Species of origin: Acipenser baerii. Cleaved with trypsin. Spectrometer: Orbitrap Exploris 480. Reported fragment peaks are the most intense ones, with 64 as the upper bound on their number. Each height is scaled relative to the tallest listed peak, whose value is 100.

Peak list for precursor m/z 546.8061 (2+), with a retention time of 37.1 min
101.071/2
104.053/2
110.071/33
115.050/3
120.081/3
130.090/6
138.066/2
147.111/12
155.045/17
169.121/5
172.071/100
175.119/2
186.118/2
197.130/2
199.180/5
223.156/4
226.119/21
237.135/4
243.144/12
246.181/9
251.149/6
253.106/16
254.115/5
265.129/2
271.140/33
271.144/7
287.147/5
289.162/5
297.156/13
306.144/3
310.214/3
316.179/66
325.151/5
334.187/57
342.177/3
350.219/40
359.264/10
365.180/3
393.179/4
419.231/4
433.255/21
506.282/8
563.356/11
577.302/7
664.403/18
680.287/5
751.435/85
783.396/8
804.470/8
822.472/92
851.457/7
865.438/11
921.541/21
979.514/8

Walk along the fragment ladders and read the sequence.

In neutral form, the 2+ precursor at m/z 546.8061 has a mass of 1091.598 Da.

We read the y series from the C-terminus, starting from water plus a proton (19.018):
y1 147.111: +128.093 = K
y2 246.181: +99.070 = V
y3 359.264: +113.083 = L/I
y5 563.356: +204.092 = a gap, perhaps F + G
y6 664.403: +101.047 = T
y7 751.435: +87.032 = S
y8 822.472: +71.037 = A
y9 921.541: +99.069 = V
From the final y ion to the full peptide (MH+): 171.06 = a gap, perhaps G + N

b ions: N-terminus first, starting mass one proton (1.007):
b2 172.071: +171.064 = a gap, perhaps G + N
b3 271.140: +99.069 = V
b4 342.177: +71.037 = A

What the steps support is <171.064>VAST<204.092>LVK; they leave the rest open. Leu and Ile weigh the same, so both are written L.

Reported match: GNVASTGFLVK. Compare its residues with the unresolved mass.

171.064 = GN (calculated 171.064)
204.092 = GF (calculated 204.090)
Calculated mass 1091.598 Da; observed 1091.598 Da.

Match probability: 0.99
Labelled peaks: 147.11 is y1, 246.18 is y2, 359.26 is y3, 563.36 is y5, 664.40 is y6, 751.44 is y7, 822.47 is y8, 921.54 is y9, 172.07 is b2, 271.14 is b3, 342.18 is b4, 155.05 is b2-NH3, 254.12 is b3-NH3, 325.15 is b4-NH3, 243.14 is a3, 306.14 is TGF internal, 393.18 is STGF internal, 419.23 is TGFL internal, 120.08 is immonium F